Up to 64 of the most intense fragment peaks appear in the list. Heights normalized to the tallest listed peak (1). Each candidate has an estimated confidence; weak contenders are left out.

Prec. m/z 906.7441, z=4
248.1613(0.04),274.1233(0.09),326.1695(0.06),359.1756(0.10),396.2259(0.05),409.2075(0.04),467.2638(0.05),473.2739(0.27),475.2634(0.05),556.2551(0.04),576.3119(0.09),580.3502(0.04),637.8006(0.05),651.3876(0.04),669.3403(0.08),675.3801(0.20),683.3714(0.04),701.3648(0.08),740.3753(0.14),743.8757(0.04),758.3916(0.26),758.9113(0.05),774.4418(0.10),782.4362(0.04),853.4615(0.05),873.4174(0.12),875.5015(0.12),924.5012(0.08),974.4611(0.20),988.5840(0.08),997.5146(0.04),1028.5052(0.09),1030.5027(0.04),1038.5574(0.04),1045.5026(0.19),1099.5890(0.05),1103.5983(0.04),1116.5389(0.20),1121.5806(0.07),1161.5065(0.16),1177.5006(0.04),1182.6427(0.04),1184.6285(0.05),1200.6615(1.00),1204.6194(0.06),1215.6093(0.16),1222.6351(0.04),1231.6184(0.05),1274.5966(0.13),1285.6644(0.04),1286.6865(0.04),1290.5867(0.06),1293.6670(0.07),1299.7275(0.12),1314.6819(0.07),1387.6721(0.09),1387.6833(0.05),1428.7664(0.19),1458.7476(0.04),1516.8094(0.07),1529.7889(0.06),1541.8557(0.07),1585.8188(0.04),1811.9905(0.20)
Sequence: MAAPGGAIALAGGTTAFALAQQLLEVPDLTVVTNSVR 99%
Theoretical neutral mass: 3622.9393 Da; Mass error: +2.2 ppm; Cleavages seen: 19 of 36; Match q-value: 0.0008; Protein match: Glucitol operon repressor (srlR3, A0ABY3ZB19); Taxon: Streptomyces rimosus; Residues the ladder does not order: M1-A3, P4-A7, G12-F17, L19-L23, N34-R37
Annotation: 274.12 b3; 326.17 internal EVP; 396.23 internal PGGAI; 467.26 internal PGGAIA; 475.26 y4; 556.26 b7; 576.31 y5; 669.34 b8; 675.38 y6; 740.38 b9; 774.44 y7; 853.46 b10; 875.50 y8; 924.50 b11; 988.58 y9; 1103.60 y10; 1121.58 b14-H2O; 1182.64 y11-H2O; 1200.66 y11; 1222.64 b15-H2O; 1293.67 b16-H2O; 1299.73 y12; 1428.77 y13; 1458.75 b17; 1529.79 b18; 1541.86 y14

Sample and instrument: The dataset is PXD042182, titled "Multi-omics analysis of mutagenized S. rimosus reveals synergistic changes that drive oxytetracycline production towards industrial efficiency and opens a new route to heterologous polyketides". The sample material stems from Streptomyces rimosus subsp. rimosus. The sample: material: cells. The proteins underwent trypsin digestion. Data were collected on Q Exactive HF. Processing: isotope clusters collapsed and converted to charge 1; other peaks left as measured.